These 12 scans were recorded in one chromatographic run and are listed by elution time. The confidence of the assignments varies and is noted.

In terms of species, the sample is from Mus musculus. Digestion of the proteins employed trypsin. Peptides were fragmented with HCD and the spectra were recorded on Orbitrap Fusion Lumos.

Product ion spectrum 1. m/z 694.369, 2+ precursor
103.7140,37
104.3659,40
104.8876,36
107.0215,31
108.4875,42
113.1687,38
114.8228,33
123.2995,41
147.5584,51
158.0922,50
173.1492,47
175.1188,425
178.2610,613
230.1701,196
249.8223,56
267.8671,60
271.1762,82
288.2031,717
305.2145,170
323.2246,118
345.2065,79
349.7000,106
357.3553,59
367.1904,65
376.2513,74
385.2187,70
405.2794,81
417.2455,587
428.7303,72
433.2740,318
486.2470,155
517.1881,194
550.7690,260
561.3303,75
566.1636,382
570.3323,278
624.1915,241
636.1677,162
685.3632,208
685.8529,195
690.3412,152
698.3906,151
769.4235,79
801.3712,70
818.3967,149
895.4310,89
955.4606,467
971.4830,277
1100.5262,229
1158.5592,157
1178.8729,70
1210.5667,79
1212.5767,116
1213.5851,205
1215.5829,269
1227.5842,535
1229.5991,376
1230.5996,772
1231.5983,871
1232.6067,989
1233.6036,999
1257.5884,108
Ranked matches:
1) (tmtpro)-QHQASDEIR (99%)
Chemical formula: C51[13C]7H95N17[15N]2O20; Calculated monoisotopic mass: 1386.7176 Da; Share of listed intensity explained: 38%
Peak annotations:
103.7140,37 = ?
104.3659,40 = ?
104.8876,36 = ?
107.0215,31 = ?
108.4875,42 = ?
113.1687,38 = ?
114.8228,33 = ?
123.2995,41 = ?
147.5584,51 = ?
158.0922,50 = y1-17
173.1492,47 = ?
175.1188,425 = y1
178.2610,613 = ?
230.1701,196 = ?
249.8223,56 = ?
267.8671,60 = ?
271.1762,82 = y2-17
288.2031,717 = y2
305.2145,170 = intact tag
323.2246,118 = ?
345.2065,79 = ?
349.7000,106 = ?
357.3553,59 = ?
367.1904,65 = ?
376.2513,74 = ?
385.2187,70 = b4^2
405.2794,81 = a1
417.2455,587 = y3
428.7303,72 = b5^2
433.2740,318 = b1
486.2470,155 = b6^2
517.1881,194 = ?
550.7690,260 = b7^2
561.3303,75 = ?
566.1636,382 = ?
570.3323,278 = b2
624.1915,241 = ?
636.1677,162 = ?
685.3632,208 = precursor-18^2
685.8529,195 = precursor-17^2
690.3412,152 = y6
698.3906,151 = b3
769.4235,79 = b4
801.3712,70 = y7-17
818.3967,149 = y7
895.4310,89 = ?
955.4606,467 = y8
971.4830,277 = b6
1100.5262,229 = b7
1158.5592,157 = ?
1178.8729,70 = ?
1210.5667,79 = ?
1212.5767,116 = ?
1213.5851,205 = ?
1215.5829,269 = ?
1227.5842,535 = ?
1229.5991,376 = ?
1230.5996,772 = ?
1231.5983,871 = ?
1232.6067,989 = ?
1233.6036,999 = ?
1257.5884,108 = ?

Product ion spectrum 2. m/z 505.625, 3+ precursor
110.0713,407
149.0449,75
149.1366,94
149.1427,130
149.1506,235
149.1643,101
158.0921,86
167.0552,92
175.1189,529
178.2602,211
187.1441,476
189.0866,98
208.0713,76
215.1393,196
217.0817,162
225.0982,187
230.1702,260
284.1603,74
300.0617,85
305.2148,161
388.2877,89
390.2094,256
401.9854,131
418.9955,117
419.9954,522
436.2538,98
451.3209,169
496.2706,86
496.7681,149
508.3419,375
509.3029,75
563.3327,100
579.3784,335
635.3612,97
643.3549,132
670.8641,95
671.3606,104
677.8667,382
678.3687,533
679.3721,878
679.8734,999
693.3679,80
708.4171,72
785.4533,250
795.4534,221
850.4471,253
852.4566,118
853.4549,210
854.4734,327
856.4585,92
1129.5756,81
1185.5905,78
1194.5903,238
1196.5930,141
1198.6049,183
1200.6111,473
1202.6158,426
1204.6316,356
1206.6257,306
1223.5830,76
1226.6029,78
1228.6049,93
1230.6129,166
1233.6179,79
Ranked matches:
1) (tmtpro)-MK(tmtpro)QEGSAR (90%)
Chemical formula: C51[13C]14H113N15[15N]4O19S; Calculated monoisotopic mass: 1513.8532 Da; Share of listed intensity explained: 10%
Peak annotations:
110.0713,407 = ?
149.0449,75 = ?
149.1366,94 = ?
149.1427,130 = ?
149.1506,235 = ?
149.1643,101 = ?
158.0921,86 = y1-17
167.0552,92 = ?
175.1189,529 = y1
178.2602,211 = ?
187.1441,476 = ?
189.0866,98 = ?
208.0713,76 = ?
215.1393,196 = ?
217.0817,162 = ?
225.0982,187 = ?
230.1702,260 = ?
284.1603,74 = ?
300.0617,85 = ?
305.2148,161 = intact tag
388.2877,89 = ?
390.2094,256 = y4
401.9854,131 = ?
418.9955,117 = ?
419.9954,522 = ?
436.2538,98 = b1
451.3209,169 = ?
496.2706,86 = ?
496.7681,149 = ?
508.3419,375 = ?
509.3029,75 = ?
563.3327,100 = b4^2
579.3784,335 = ?
635.3612,97 = b6^2
643.3549,132 = ?
670.8641,95 = ?
671.3606,104 = ?
677.8667,382 = ?
678.3687,533 = ?
679.3721,878 = ?
679.8734,999 = ?
693.3679,80 = ?
708.4171,72 = ?
785.4533,250 = ?
795.4534,221 = ?
850.4471,253 = ?
852.4566,118 = ?
853.4549,210 = ?
854.4734,327 = ?
856.4585,92 = ?
1129.5756,81 = ?
1185.5905,78 = ?
1194.5903,238 = ?
1196.5930,141 = ?
1198.6049,183 = ?
1200.6111,473 = ?
1202.6158,426 = ?
1204.6316,356 = ?
1206.6257,306 = ?
1223.5830,76 = ?
1226.6029,78 = ?
1228.6049,93 = ?
1230.6129,166 = ?
1233.6179,79 = ?

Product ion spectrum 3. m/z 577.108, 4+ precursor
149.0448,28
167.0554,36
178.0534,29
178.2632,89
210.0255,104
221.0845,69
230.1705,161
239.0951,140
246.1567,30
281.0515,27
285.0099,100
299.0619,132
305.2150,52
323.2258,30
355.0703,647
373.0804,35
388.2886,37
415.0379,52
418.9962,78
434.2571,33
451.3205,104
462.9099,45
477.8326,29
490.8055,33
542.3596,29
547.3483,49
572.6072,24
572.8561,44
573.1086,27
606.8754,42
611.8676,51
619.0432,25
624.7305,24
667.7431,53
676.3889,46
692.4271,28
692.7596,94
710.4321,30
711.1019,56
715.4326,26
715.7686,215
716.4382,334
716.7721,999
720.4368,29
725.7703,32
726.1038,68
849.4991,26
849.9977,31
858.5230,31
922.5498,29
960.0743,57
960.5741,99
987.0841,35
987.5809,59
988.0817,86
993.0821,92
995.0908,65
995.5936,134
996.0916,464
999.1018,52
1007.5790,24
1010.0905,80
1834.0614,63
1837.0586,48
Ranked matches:
1) (tmtpro)-EK(tmtpro)NLEEAK(tmtpro)K(tmtpro) (90%)
Chemical formula: C78[13C]28H181N17[15N]8O29; Calculated monoisotopic mass: 2304.4159 Da; Share of listed intensity explained: 11%
Peak annotations:
149.0448,28 = ?
167.0554,36 = ?
178.0534,29 = ?
178.2632,89 = ?
210.0255,104 = ?
221.0845,69 = ?
230.1705,161 = ?
239.0951,140 = ?
246.1567,30 = ?
281.0515,27 = ?
285.0099,100 = ?
299.0619,132 = ?
305.2150,52 = intact tag
323.2258,30 = ?
355.0703,647 = ?
373.0804,35 = ?
388.2886,37 = ?
415.0379,52 = ?
418.9962,78 = ?
434.2571,33 = b1
451.3205,104 = y1
462.9099,45 = ?
477.8326,29 = y3^2
490.8055,33 = b3^2
542.3596,29 = y4^2
547.3483,49 = b4^2
572.6072,24 = precursor-18^4
572.8561,44 = precursor-17^4
573.1086,27 = precursor-17^4 M+1
606.8754,42 = y5^2
611.8676,51 = b5^2
619.0432,25 = b8^3
624.7305,24 = y8^3
667.7431,53 = ?
676.3889,46 = b6^2
692.4271,28 = ?
692.7596,94 = ?
710.4321,30 = ?
711.1019,56 = ?
715.4326,26 = ?
715.7686,215 = ?
716.4382,334 = ?
716.7721,999 = ?
720.4368,29 = y7^2
725.7703,32 = ?
726.1038,68 = ?
849.4991,26 = ?
849.9977,31 = ?
858.5230,31 = ?
922.5498,29 = ?
960.0743,57 = ?
960.5741,99 = ?
987.0841,35 = ?
987.5809,59 = ?
988.0817,86 = ?
993.0821,92 = ?
995.0908,65 = ?
995.5936,134 = ?
996.0916,464 = ?
999.1018,52 = ?
1007.5790,24 = ?
1010.0905,80 = ?
1834.0614,63 = ?
1837.0586,48 = ?

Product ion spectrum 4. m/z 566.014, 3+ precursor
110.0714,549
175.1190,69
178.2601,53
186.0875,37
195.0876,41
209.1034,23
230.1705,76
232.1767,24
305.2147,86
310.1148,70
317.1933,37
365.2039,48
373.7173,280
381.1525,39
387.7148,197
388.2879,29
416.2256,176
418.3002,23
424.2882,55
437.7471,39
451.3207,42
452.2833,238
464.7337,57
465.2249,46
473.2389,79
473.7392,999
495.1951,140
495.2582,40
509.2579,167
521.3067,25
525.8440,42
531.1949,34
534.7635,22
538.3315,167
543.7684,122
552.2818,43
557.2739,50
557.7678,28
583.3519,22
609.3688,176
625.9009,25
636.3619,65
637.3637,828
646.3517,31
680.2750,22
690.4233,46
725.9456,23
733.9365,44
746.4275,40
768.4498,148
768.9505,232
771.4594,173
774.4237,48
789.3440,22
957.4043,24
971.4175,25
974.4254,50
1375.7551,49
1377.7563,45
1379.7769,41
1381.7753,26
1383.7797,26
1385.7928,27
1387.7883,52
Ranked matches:
1) (tmtpro)-LK(tmtpro)AEVTEAAR (90%)
Chemical formula: C62[13C]14H132N16[15N]4O22; Calculated monoisotopic mass: 1695.0176 Da; Share of listed intensity explained: 6%
Peak annotations:
110.0714,549 = ?
175.1190,69 = y1
178.2601,53 = ?
186.0875,37 = ?
195.0876,41 = ?
209.1034,23 = ?
230.1705,76 = ?
232.1767,24 = ?
305.2147,86 = intact tag
310.1148,70 = ?
317.1933,37 = y3
365.2039,48 = ?
373.7173,280 = ?
381.1525,39 = ?
387.7148,197 = ?
388.2879,29 = ?
416.2256,176 = ?
418.3002,23 = b1
424.2882,55 = ?
437.7471,39 = ?
451.3207,42 = ?
452.2833,238 = ?
464.7337,57 = ?
465.2249,46 = ?
473.2389,79 = ?
473.7392,999 = ?
495.1951,140 = ?
495.2582,40 = ?
509.2579,167 = ?
521.3067,25 = ?
525.8440,42 = b4^2
531.1949,34 = ?
534.7635,22 = ?
538.3315,167 = ?
543.7684,122 = ?
552.2818,43 = ?
557.2739,50 = ?
557.7678,28 = ?
583.3519,22 = ?
609.3688,176 = ?
625.9009,25 = b6^2
636.3619,65 = ?
637.3637,828 = ?
646.3517,31 = y6
680.2750,22 = ?
690.4233,46 = b7^2
725.9456,23 = b8^2
733.9365,44 = ?
746.4275,40 = ?
768.4498,148 = ?
768.9505,232 = ?
771.4594,173 = ?
774.4237,48 = ?
789.3440,22 = ?
957.4043,24 = ?
971.4175,25 = ?
974.4254,50 = ?
1375.7551,49 = ?
1377.7563,45 = ?
1379.7769,41 = ?
1381.7753,26 = ?
1383.7797,26 = ?
1385.7928,27 = ?
1387.7883,52 = ?

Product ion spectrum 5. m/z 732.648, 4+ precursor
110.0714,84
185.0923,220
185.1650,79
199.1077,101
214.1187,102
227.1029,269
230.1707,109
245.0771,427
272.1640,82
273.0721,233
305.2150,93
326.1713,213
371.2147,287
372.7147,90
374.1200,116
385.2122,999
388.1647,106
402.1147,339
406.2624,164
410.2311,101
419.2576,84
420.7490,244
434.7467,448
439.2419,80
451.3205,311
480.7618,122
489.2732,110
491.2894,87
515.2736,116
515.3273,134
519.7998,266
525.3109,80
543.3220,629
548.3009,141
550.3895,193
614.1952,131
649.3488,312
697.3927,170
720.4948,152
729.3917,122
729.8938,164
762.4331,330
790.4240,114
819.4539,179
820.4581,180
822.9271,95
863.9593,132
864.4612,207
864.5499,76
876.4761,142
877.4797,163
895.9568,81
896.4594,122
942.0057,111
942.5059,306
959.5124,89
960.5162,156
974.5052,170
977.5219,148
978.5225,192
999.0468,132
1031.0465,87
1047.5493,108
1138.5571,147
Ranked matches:
1) (tmtpro)-THPEVIGVFGEPLK(tmtpro)GYGEM(ox)SR (90%)
Chemical formula: C119[13C]14H209N29[15N]4O38S; Calculated monoisotopic mass: 2926.5508 Da; Share of listed intensity explained: 36%
Peak annotations:
110.0714,84 = immonium H
185.0923,220 = ?
185.1650,79 = ?
199.1077,101 = ?
214.1187,102 = ?
227.1029,269 = ?
230.1707,109 = ?
245.0771,427 = ?
272.1640,82 = b2^2
273.0721,233 = ?
305.2150,93 = intact tag
326.1713,213 = PEV internal
371.2147,287 = ?
372.7147,90 = ?
374.1200,116 = ?
385.2122,999 = b4^2
388.1647,106 = ?
402.1147,339 = ?
406.2624,164 = b1
410.2311,101 = ?
419.2576,84 = ?
420.7490,244 = ?
434.7467,448 = b5^2
439.2419,80 = ?
451.3205,311 = ?
480.7618,122 = ?
489.2732,110 = ?
491.2894,87 = b6^2
515.2736,116 = ?
515.3273,134 = a2
519.7998,266 = b7^2
525.3109,80 = b2-18
543.3220,629 = b2
548.3009,141 = ?
550.3895,193 = ?
614.1952,131 = ?
649.3488,312 = ?
697.3927,170 = y10-64^2
720.4948,152 = ?
729.3917,122 = y10^2
729.8938,164 = y10^2 M+1
762.4331,330 = ?
790.4240,114 = ?
819.4539,179 = ?
820.4581,180 = ?
822.9271,95 = ?
863.9593,132 = y13-64^2
864.4612,207 = y13-64^2 M+1
864.5499,76 = ?
876.4761,142 = ?
877.4797,163 = ?
895.9568,81 = y13^2
896.4594,122 = y13^2 M+1
942.0057,111 = ?
942.5059,306 = ?
959.5124,89 = ?
960.5162,156 = ?
974.5052,170 = ?
977.5219,148 = ?
978.5225,192 = ?
999.0468,132 = ?
1031.0465,87 = ?
1047.5493,108 = ?
1138.5571,147 = ?

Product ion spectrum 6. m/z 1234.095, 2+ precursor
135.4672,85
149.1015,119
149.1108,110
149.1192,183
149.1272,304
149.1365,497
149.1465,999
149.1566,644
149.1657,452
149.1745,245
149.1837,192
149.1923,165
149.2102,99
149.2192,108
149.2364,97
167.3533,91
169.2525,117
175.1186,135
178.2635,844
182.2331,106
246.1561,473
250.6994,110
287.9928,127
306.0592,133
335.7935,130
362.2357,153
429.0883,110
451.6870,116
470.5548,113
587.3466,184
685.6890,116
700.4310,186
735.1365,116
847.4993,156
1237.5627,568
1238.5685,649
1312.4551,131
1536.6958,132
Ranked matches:
1) (tmtpro)-GPQLFHMDPSGTFVQC(cam)DAR (90%)
Chemical formula: C101[13C]7H164N28[15N]2O32S2; Calculated monoisotopic mass: 2466.1745 Da; Share of listed intensity explained: 27%
Peak annotations:
135.4672,85 = ?
149.1015,119 = ?
149.1108,110 = ?
149.1192,183 = ?
149.1272,304 = ?
149.1365,497 = ?
149.1465,999 = ?
149.1566,644 = ?
149.1657,452 = ?
149.1745,245 = ?
149.1837,192 = ?
149.1923,165 = ?
149.2102,99 = ?
149.2192,108 = ?
149.2364,97 = ?
167.3533,91 = ?
169.2525,117 = ?
175.1186,135 = y1
178.2635,844 = ?
182.2331,106 = ?
246.1561,473 = y2
250.6994,110 = ?
287.9928,127 = ?
306.0592,133 = ?
335.7935,130 = ?
362.2357,153 = b1
429.0883,110 = ?
451.6870,116 = ?
470.5548,113 = ?
587.3466,184 = b3
685.6890,116 = ?
700.4310,186 = b4
735.1365,116 = ?
847.4993,156 = b5
1237.5627,568 = y11
1238.5685,649 = y11 M+1
1312.4551,131 = ?
1536.6958,132 = ?

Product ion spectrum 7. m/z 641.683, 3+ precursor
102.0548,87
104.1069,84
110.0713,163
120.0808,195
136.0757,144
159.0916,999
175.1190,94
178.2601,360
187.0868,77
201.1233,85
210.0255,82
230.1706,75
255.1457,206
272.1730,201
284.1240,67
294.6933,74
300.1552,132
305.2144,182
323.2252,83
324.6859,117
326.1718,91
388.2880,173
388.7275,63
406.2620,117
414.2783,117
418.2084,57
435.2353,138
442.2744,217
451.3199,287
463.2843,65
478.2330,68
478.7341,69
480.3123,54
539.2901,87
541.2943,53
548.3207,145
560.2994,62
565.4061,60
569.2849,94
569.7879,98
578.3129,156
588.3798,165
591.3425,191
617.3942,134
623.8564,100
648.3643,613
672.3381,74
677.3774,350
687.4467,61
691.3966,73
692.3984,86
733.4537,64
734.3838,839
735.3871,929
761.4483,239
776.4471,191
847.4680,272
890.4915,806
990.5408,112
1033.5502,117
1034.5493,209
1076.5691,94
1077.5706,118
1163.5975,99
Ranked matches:
1) (tmtpro)-TGQGLEWIGEIYPR (99%)
Chemical formula: C82[13C]7H136N20[15N]2O25; Calculated monoisotopic mass: 1922.0223 Da; Share of listed intensity explained: 51%
Peak annotations:
102.0548,87 = immonium E
104.1069,84 = ?
110.0713,163 = ?
120.0808,195 = ?
136.0757,144 = immonium Y
159.0916,999 = immonium W
175.1190,94 = y1
178.2601,360 = ?
187.0868,77 = ?
201.1233,85 = ?
210.0255,82 = ?
230.1706,75 = ?
255.1457,206 = y2-17
272.1730,201 = y2
284.1240,67 = ?
294.6933,74 = ?
300.1552,132 = GLE internal
305.2144,182 = intact tag
323.2252,83 = ?
324.6859,117 = ?
326.1718,91 = ?
388.2880,173 = ?
388.7275,63 = ?
406.2620,117 = b1
414.2783,117 = ?
418.2084,57 = y3-17
435.2353,138 = y3
442.2744,217 = ?
451.3199,287 = ?
463.2843,65 = b2
478.2330,68 = ?
478.7341,69 = ?
480.3123,54 = ?
539.2901,87 = ?
541.2943,53 = ?
548.3207,145 = y4
560.2994,62 = ?
565.4061,60 = ?
569.2849,94 = ?
569.7879,98 = ?
578.3129,156 = ?
588.3798,165 = ?
591.3425,191 = b3
617.3942,134 = ?
623.8564,100 = ?
648.3643,613 = b4
672.3381,74 = ?
677.3774,350 = ?
687.4467,61 = ?
691.3966,73 = ?
692.3984,86 = ?
733.4537,64 = a5
734.3838,839 = y6
735.3871,929 = ?
761.4483,239 = b5
776.4471,191 = ?
847.4680,272 = y7
890.4915,806 = b6
990.5408,112 = ?
1033.5502,117 = y8
1034.5493,209 = ?
1076.5691,94 = b7
1077.5706,118 = b7 M+1
1163.5975,99 = ?

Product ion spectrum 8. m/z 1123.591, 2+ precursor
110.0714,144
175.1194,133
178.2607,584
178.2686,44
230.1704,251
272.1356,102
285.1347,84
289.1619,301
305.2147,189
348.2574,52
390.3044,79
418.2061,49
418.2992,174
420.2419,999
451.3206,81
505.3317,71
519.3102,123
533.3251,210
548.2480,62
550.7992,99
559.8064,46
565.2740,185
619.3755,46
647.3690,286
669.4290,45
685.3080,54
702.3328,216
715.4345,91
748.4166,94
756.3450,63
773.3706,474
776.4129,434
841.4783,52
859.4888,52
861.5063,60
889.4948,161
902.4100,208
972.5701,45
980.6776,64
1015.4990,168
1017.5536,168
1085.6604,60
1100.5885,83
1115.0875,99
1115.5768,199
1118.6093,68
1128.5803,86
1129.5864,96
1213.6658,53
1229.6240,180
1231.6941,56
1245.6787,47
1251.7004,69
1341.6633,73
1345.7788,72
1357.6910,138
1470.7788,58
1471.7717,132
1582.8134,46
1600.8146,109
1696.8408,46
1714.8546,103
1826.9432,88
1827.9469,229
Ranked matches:
1) (tmtpro)-DLNELQTLIEAHFENR (99%)
Chemical formula: C92[13C]7H157N25[15N]2O32; Calculated monoisotopic mass: 2245.1664 Da; Share of listed intensity explained: 67%
Peak annotations:
110.0714,144 = immonium H
175.1194,133 = y1
178.2607,584 = ?
178.2686,44 = ?
230.1704,251 = ?
272.1356,102 = y2-17
285.1347,84 = HF internal
289.1619,301 = y2
305.2147,189 = intact tag
348.2574,52 = ?
390.3044,79 = ?
418.2061,49 = y3
418.2992,174 = ?
420.2419,999 = b1
451.3206,81 = ?
505.3317,71 = a2
519.3102,123 = ?
533.3251,210 = b2
548.2480,62 = y4-17
550.7992,99 = ?
559.8064,46 = ?
565.2740,185 = y4
619.3755,46 = a3
647.3690,286 = b3
669.4290,45 = ?
685.3080,54 = y5-17
702.3328,216 = y5
715.4345,91 = ?
748.4166,94 = a4
756.3450,63 = y6-17
773.3706,474 = y6
776.4129,434 = b4
841.4783,52 = ?
859.4888,52 = ?
861.5063,60 = a5
889.4948,161 = b5
902.4100,208 = y7
972.5701,45 = ?
980.6776,64 = ?
1015.4990,168 = y8
1017.5536,168 = b6
1085.6604,60 = ?
1100.5885,83 = b7-18
1115.0875,99 = precursor-17^2
1115.5768,199 = ?
1118.6093,68 = b7
1128.5803,86 = y9
1129.5864,96 = y9 M+1
1213.6658,53 = b8-18
1229.6240,180 = y10
1231.6941,56 = b8
1245.6787,47 = ?
1251.7004,69 = ?
1341.6633,73 = ?
1345.7788,72 = ?
1357.6910,138 = y11
1470.7788,58 = y12
1471.7717,132 = ?
1582.8134,46 = ?
1600.8146,109 = ?
1696.8408,46 = y14-17
1714.8546,103 = ?
1826.9432,88 = y15
1827.9469,229 = ?

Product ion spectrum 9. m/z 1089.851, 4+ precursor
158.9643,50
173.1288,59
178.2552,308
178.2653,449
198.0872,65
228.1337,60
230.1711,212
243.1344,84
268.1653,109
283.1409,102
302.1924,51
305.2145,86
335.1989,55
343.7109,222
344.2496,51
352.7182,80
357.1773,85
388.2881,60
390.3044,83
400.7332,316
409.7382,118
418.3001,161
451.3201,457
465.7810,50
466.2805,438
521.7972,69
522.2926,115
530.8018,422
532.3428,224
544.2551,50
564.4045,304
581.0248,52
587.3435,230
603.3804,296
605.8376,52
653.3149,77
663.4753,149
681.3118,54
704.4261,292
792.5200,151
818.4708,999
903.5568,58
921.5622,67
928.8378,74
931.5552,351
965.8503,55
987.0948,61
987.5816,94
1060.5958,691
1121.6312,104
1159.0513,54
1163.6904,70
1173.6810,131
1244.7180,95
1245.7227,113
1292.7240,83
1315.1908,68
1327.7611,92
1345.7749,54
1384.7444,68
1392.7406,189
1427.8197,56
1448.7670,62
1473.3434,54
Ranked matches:
1) (tmtpro)-LNATNIELATVQPGQNFHMFTK(tmtpro)EELEEVIK(tmtpro) (99%)
Chemical formula: C177[13C]21H318N42[15N]6O58S; Calculated monoisotopic mass: 4355.3657 Da; Share of listed intensity explained: 57%
Peak annotations:
158.9643,50 = ?
173.1288,59 = ?
178.2552,308 = ?
178.2653,449 = ?
198.0872,65 = ?
228.1337,60 = NI internal
230.1711,212 = ?
243.1344,84 = IE internal
268.1653,109 = ?
283.1409,102 = QPG internal
302.1924,51 = ?
305.2145,86 = intact tag
335.1989,55 = ?
343.7109,222 = ?
344.2496,51 = ?
352.7182,80 = ?
357.1773,85 = NIE internal
388.2881,60 = ?
390.3044,83 = a1
400.7332,316 = ?
409.7382,118 = ?
418.3001,161 = b1
451.3201,457 = y1
465.7810,50 = ?
466.2805,438 = ?
521.7972,69 = ?
522.2926,115 = ?
530.8018,422 = ?
532.3428,224 = b2
544.2551,50 = PGQNF internal
564.4045,304 = y2
581.0248,52 = ?
587.3435,230 = ?
603.3804,296 = b3
605.8376,52 = ?
653.3149,77 = ?
663.4753,149 = y3
681.3118,54 = PGQNFH internal
704.4261,292 = b4
792.5200,151 = y4
818.4708,999 = b5
903.5568,58 = y5-18
921.5622,67 = y5
928.8378,74 = y18^3
931.5552,351 = b6
965.8503,55 = ?
987.0948,61 = ?
987.5816,94 = ?
1060.5958,691 = b7
1121.6312,104 = ?
1159.0513,54 = ?
1163.6904,70 = y7
1173.6810,131 = b8
1244.7180,95 = b9
1245.7227,113 = b9 M+1
1292.7240,83 = y8
1315.1908,68 = ?
1327.7611,92 = b10-18
1345.7749,54 = b10
1384.7444,68 = ?
1392.7406,189 = y18^2
1427.8197,56 = b11-17
1448.7670,62 = ?
1473.3434,54 = ?

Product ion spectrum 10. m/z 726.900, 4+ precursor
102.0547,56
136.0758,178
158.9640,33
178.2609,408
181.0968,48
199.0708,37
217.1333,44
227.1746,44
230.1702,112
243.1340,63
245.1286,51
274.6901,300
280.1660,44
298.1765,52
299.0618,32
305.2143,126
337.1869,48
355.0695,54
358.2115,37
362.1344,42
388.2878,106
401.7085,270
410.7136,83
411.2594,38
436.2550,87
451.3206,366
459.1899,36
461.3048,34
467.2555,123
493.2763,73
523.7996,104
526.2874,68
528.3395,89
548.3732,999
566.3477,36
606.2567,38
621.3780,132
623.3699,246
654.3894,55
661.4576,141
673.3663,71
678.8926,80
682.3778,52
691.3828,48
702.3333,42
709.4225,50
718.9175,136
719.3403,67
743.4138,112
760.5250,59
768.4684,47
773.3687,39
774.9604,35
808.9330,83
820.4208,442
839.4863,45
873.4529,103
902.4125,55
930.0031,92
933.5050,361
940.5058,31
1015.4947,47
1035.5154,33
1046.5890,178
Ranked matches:
1) (tmtpro)-MGPTELLIEMEDWK(tmtpro)GDK(tmtpro) (99%)
Chemical formula: C111[13C]21H213N23[15N]6O38S2; Calculated monoisotopic mass: 2903.5594 Da; Share of listed intensity explained: 38%
Peak annotations:
102.0547,56 = immonium E
136.0758,178 = ?
158.9640,33 = ?
178.2609,408 = ?
181.0968,48 = ?
199.0708,37 = ?
217.1333,44 = ?
227.1746,44 = ?
230.1702,112 = ?
243.1340,63 = ?
245.1286,51 = ?
274.6901,300 = ?
280.1660,44 = ?
298.1765,52 = ?
299.0618,32 = ?
305.2143,126 = intact tag
337.1869,48 = ?
355.0695,54 = ?
358.2115,37 = ?
362.1344,42 = ?
388.2878,106 = ?
401.7085,270 = ?
410.7136,83 = ?
411.2594,38 = ?
436.2550,87 = b1
451.3206,366 = y1
459.1899,36 = ?
461.3048,34 = ?
467.2555,123 = ?
493.2763,73 = b2
523.7996,104 = ?
526.2874,68 = ?
528.3395,89 = y4^2
548.3732,999 = ?
566.3477,36 = y2
606.2567,38 = ?
621.3780,132 = y5^2
623.3699,246 = y3
654.3894,55 = ?
661.4576,141 = ?
673.3663,71 = b4-18
678.8926,80 = y6^2
682.3778,52 = ?
691.3828,48 = b4
702.3333,42 = ?
709.4225,50 = ?
718.9175,136 = ?
719.3403,67 = ?
743.4138,112 = y7^2
760.5250,59 = ?
768.4684,47 = ?
773.3687,39 = ?
774.9604,35 = ?
808.9330,83 = y8^2
820.4208,442 = b5
839.4863,45 = ?
873.4529,103 = y9^2
902.4125,55 = ?
930.0031,92 = y10^2
933.5050,361 = b6
940.5058,31 = ?
1015.4947,47 = ?
1035.5154,33 = ?
1046.5890,178 = b7
Another precursor seems to contribute: (tmtpro)-VEK(tmtpro)DLNELQTLIEAHFENR (4+), giving y5 702.3333; y6 773.3687; y7 902.4125; y8 1015.4947

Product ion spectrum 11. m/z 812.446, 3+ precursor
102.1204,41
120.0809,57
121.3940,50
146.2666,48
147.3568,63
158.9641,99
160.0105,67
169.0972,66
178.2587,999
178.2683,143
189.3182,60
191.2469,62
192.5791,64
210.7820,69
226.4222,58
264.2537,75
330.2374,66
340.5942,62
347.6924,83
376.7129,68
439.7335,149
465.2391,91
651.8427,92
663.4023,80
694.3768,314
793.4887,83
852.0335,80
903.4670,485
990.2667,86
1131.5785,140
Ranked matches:
1) (tmtpro)-LEM(ox)PSSLLLEVPALADFNR (60%)
Peak annotations:
102.1204,41 = ?
120.0809,57 = immonium F
121.3940,50 = ?
146.2666,48 = ?
147.3568,63 = ?
158.9641,99 = ?
160.0105,67 = ?
169.0972,66 = ?
178.2587,999 = ?
178.2683,143 = ?
189.3182,60 = ?
191.2469,62 = ?
192.5791,64 = ?
210.7820,69 = ?
226.4222,58 = ?
264.2537,75 = ?
330.2374,66 = ?
340.5942,62 = ?
347.6924,83 = ?
376.7129,68 = ?
439.7335,149 = ?
465.2391,91 = ?
651.8427,92 = ?
663.4023,80 = ?
694.3768,314 = b3
793.4887,83 = ?
852.0335,80 = ?
903.4670,485 = y8
990.2667,86 = ?
1131.5785,140 = y10

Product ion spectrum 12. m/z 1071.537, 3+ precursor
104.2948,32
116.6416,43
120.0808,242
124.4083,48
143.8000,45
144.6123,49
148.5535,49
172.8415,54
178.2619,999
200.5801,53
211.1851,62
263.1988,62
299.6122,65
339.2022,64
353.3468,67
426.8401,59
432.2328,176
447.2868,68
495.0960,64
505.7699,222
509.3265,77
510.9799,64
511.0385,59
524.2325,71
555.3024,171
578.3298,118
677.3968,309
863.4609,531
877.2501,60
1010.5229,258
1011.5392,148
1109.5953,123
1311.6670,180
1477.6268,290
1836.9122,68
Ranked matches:
1) (tmtpro)-C(cam)LVGEFVSDVLLVPDNC(cam)QFFHQER (90%)
Chemical formula: C137[13C]7H219N35[15N]2O42S2; Calculated monoisotopic mass: 3211.5755 Da; Share of listed intensity explained: 41%
Peak annotations:
104.2948,32 = ?
116.6416,43 = ?
120.0808,242 = immonium F
124.4083,48 = ?
143.8000,45 = ?
144.6123,49 = ?
148.5535,49 = ?
172.8415,54 = ?
178.2619,999 = ?
200.5801,53 = ?
211.1851,62 = ?
263.1988,62 = ?
299.6122,65 = ?
339.2022,64 = ?
353.3468,67 = ?
426.8401,59 = ?
432.2328,176 = ?
447.2868,68 = ?
495.0960,64 = ?
505.7699,222 = ?
509.3265,77 = ?
510.9799,64 = ?
511.0385,59 = ?
524.2325,71 = ?
555.3024,171 = ?
578.3298,118 = b2
677.3968,309 = b3
863.4609,531 = b5
877.2501,60 = ?
1010.5229,258 = b6
1011.5392,148 = ?
1109.5953,123 = b7
1311.6670,180 = b9
1477.6268,290 = y11
1836.9122,68 = ?